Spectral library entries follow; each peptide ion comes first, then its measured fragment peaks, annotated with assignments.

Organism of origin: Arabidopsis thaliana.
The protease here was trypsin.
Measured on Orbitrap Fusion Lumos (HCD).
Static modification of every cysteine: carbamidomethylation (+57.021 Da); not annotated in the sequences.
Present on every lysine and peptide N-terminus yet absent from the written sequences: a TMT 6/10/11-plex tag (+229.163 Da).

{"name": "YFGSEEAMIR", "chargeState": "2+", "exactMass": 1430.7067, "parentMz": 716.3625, "masses": [110.071, 120.081, 169.134, 175.119, 178.305, 178.315, 197.128, 230.170, 247.129, 248.181, 301.208, 340.151, 343.255, 365.240, 372.245, 376.277, 392.225, 393.234, 443.284, 463.308, 490.282, 501.285, 534.346, 536.308, 564.340, 566.350, 609.363, 609.864, 618.403, 619.325, 635.374, 645.352, 653.384, 662.405, 666.867, 683.377, 684.416, 694.695, 701.366, 707.357, 724.374, 731.488, 733.397, 771.422, 797.429, 813.400, 814.453, 829.485, 870.491, 888.818, 892.422, 927.535, 942.446, 1013.482, 1039.493, 1056.579, 1060.609, 1131.650, 1144.523, 1202.551, 1273.593, 1273.723, 1274.593, 1274.725], "heights": [16, 9, 26, 35, 13, 27, 9, 100, 8, 17, 13, 10, 9, 11, 9, 55, 13, 20, 9, 14, 19, 9, 11, 8, 8, 10, 8, 14, 9, 13, 17, 8, 27, 9, 12, 12, 34, 14, 13, 10, 11, 8, 10, 11, 9, 21, 10, 9, 9, 11, 17, 10, 26, 36, 26, 11, 8, 8, 34, 12, 20, 13, 42, 22], "ann": ["", "imm F", "", "y(1)", "", "", "", "cleaved tag", "", "", "", "", "", "a(1)", "", "", "", "b(1)", "", "", "y(4)", "", "", "", "", "", "", "", "", "y(5)", "", "", "", "", "", "", "", "", "", "parent-H2O++", "", "", "", "", "", "b(5)", "", "", "", "", "y(8)", "", "b(6)", "b(7)", "y(9)", "", "", "", "b(8)", "", "", "", "", ""]}
Match confidence: 99%